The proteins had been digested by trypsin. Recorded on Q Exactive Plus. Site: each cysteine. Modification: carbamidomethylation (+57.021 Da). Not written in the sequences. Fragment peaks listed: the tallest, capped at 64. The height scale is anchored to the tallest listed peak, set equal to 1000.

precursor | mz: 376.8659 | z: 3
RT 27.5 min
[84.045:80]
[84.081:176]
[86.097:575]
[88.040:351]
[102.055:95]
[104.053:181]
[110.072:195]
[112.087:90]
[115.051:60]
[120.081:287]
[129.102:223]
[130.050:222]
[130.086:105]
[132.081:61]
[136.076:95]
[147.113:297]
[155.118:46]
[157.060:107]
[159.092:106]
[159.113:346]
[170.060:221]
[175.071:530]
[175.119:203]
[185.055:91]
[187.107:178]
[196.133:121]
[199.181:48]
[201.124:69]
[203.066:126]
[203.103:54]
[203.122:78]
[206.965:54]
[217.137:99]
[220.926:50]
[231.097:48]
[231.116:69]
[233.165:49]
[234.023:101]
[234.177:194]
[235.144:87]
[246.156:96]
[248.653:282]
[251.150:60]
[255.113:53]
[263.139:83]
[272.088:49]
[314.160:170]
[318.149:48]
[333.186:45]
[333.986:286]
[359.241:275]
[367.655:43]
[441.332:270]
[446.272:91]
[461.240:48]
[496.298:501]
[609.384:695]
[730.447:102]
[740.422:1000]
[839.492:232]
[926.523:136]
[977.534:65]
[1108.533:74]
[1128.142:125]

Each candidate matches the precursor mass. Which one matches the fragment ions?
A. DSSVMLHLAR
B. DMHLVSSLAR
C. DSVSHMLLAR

A, that is, DSSVMLHLAR. How many b and y ions does each candidate match? 10 for A, 4 for B and 6 for C.

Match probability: 99%
Fragment assignments:
y6 740.42
y5 609.38
immonium L/I 86.10
a2 175.07
y4 496.30
a1 88.04
int SV-CO 159.11
y4²⁺ 248.65
y3 359.24
y7 839.49
y1 175.12
immonium H 110.07
immonium M 104.05
int SV 187.11
y8 926.52
b2 203.07
y2 246.16
b2-H2O 185.06
immonium R-NH3 112.09
int VM-CO 203.12
int VM 231.12
int LH 251.15
b3-H2O 272.09
int SVM 318.15